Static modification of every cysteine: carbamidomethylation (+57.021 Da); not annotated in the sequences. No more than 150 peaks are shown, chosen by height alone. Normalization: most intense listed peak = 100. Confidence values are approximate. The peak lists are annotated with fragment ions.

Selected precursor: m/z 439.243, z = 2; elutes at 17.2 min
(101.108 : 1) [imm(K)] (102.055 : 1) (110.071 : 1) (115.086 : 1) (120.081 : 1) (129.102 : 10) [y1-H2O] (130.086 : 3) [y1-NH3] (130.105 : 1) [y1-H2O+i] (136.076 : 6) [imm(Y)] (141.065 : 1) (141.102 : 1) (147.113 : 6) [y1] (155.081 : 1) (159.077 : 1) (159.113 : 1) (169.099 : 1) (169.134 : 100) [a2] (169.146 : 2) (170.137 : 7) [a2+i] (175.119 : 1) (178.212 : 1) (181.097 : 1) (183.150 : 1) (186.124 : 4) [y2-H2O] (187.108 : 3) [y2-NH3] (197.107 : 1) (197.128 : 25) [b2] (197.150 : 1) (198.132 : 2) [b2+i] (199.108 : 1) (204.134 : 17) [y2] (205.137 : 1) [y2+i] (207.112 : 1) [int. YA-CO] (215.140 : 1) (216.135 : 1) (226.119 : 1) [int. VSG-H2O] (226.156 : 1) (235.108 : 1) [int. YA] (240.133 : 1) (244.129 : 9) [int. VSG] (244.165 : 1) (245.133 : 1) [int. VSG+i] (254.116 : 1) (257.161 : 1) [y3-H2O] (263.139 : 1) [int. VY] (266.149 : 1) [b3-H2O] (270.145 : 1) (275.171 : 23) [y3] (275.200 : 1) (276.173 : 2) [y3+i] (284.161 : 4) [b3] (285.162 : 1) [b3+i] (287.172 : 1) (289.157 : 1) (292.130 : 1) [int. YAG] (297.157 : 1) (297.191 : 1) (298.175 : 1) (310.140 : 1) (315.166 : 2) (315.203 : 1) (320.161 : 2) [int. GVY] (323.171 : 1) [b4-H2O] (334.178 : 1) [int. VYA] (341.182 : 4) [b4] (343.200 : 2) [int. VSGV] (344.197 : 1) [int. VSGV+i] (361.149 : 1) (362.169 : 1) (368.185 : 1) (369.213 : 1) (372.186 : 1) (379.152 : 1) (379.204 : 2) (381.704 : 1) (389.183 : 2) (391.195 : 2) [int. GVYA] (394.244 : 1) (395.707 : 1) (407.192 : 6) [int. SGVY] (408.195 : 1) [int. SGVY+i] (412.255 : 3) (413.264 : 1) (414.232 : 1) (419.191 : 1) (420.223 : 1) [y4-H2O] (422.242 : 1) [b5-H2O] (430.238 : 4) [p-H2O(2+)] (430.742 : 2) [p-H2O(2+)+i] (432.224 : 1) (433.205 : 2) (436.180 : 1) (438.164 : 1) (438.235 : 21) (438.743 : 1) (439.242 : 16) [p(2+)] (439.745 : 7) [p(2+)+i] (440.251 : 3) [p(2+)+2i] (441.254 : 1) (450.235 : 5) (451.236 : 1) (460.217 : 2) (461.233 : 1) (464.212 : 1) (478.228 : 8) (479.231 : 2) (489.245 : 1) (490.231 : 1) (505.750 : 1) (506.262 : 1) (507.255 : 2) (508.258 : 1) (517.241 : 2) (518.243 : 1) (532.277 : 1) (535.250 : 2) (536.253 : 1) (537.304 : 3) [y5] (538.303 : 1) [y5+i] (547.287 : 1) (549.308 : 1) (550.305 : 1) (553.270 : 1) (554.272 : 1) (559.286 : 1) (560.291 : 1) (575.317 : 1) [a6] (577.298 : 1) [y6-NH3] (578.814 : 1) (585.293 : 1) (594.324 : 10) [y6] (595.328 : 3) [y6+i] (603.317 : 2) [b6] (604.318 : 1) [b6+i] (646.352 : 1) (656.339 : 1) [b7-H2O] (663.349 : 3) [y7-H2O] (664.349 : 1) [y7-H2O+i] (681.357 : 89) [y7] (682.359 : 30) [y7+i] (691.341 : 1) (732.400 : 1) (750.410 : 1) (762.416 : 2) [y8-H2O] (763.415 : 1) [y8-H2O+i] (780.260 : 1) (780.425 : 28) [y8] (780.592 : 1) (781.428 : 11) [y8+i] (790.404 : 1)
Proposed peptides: {"PVSGVYAGK": "almost certain, 99%"}
PTMs: none; Chemical formula: C40H64N10O12; Monoisotopic mass: 876.4705 Da; Matched intensity: 83%; Bond coverage: 7 of 8; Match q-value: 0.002; Measured neutral mass: 876.471 Da; Stretches of unproven order: V5-Y6

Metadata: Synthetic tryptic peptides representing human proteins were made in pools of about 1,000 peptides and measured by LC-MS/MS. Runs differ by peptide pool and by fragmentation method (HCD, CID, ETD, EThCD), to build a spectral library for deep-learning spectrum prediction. The sample: run type: standard; material: synthetic tryptic peptide pool. Data were collected with HCD fragmentation on Orbitrap Fusion ETD. Source: synthetic peptides.